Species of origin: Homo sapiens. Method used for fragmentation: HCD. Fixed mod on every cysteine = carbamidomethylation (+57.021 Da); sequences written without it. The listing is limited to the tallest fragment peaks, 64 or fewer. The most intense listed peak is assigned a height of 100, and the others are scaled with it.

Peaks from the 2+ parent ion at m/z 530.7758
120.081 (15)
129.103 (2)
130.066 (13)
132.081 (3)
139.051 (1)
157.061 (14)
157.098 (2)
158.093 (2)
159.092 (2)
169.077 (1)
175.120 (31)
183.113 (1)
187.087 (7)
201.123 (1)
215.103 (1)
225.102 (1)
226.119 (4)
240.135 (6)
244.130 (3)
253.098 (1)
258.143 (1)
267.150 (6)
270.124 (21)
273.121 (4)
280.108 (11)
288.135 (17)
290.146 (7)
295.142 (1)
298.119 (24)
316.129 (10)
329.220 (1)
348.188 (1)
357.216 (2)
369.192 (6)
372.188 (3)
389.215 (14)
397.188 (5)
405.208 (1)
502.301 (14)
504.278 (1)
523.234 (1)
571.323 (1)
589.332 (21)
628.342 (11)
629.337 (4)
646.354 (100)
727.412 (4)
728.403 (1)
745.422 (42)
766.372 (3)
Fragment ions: 646.354 y6, 745.422 y7, 175.120 y1, 298.119 b2-H2O, 589.332 y5, 288.135 a2, 502.301 y4, 389.215 y3, 628.342 y6-H2O, 316.129 b2, 290.146 y2, 240.135 int. GSL-H2O, 397.188 b3-H2O, 727.412 y7-H2O, 273.121 y2-NH3, 226.119 int. VGS-H2O, 372.188 y3-NH3, 244.130 int. VGS, 129.103 int. VG-CO, 157.098 int. VG, 159.092 W immonium, 357.216 int. VGSL, 158.093 y1-NH3, 571.323 y5-H2O, 201.123 int. SL, 258.143 int. GSL, 183.113 int. SL-H2O, 215.103 int. VD
Candidate: EWVGSLVDR, probability 0.99
Modified residues: none | Chemical formula: C47H73N13O15 | Calculated mass: 1059.5349 Da | Mass error: +2.0 ppm | Share of listed intensity explained: 74%